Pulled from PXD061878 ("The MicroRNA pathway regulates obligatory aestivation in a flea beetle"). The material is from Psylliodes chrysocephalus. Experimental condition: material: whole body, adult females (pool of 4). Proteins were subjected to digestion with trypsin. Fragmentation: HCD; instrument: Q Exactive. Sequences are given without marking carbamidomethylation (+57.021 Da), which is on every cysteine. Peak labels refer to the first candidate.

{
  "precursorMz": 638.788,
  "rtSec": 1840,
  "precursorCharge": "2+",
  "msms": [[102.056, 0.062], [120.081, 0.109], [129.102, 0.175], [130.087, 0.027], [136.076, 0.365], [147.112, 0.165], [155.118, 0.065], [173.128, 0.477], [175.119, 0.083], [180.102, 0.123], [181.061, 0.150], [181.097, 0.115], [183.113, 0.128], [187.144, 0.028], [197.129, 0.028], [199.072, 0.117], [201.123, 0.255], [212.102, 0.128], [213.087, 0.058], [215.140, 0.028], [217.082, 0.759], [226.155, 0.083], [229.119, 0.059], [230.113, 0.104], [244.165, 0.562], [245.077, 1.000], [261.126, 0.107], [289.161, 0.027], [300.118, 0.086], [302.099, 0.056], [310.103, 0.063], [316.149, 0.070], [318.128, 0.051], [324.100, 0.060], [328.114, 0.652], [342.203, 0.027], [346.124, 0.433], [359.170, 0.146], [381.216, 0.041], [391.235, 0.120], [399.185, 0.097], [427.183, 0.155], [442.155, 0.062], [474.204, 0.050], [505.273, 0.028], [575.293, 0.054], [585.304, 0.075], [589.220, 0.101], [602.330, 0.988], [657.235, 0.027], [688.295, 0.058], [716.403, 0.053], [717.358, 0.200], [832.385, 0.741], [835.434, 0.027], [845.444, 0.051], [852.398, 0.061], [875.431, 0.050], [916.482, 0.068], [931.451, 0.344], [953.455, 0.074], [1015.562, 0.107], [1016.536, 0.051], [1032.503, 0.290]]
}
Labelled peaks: {"b2": 245.077, "y5": 602.330, "a2": 217.082, "y7": 832.385, "b3-H2O": 328.114, "y2": 244.165, "int(TV-CO)": 173.128, "b3": 346.124, "y8": 931.451, "y9": 1032.503, "int(TV)": 201.123, "y6": 717.358, "y1-H2O": 129.102, "y1": 147.112, "b4-H2O": 427.183, "int(PNF)": 359.170, "int(TV-H2O)": 183.113, "int(PN)": 212.102, "y3": 391.235, "Imm-F": 120.081, "y2-H2O": 226.155, "y5-NH3": 585.304, "int(TVD)": 316.149, "Imm-E": 102.056, "int(DDPN)": 442.155, "int(DP)": 213.087, "a3": 318.128, "y4": 505.273, "b6-H2O": 657.235, "y1-NH3": 130.087}
Candidate: DETVDDPNFPK
How sure: high, 99%
Mods: none | Molecular formula: C55H81N13O22 | Monoisotopic mass: 1275.5619 Da | Explained intensity: 76% | Bonds covered: 9 of 10 | From protein: Uncharacterized protein (PSYICH_LOCUS10557, A0A9P0D1B3) | Residues the ladder does not order: D1-E2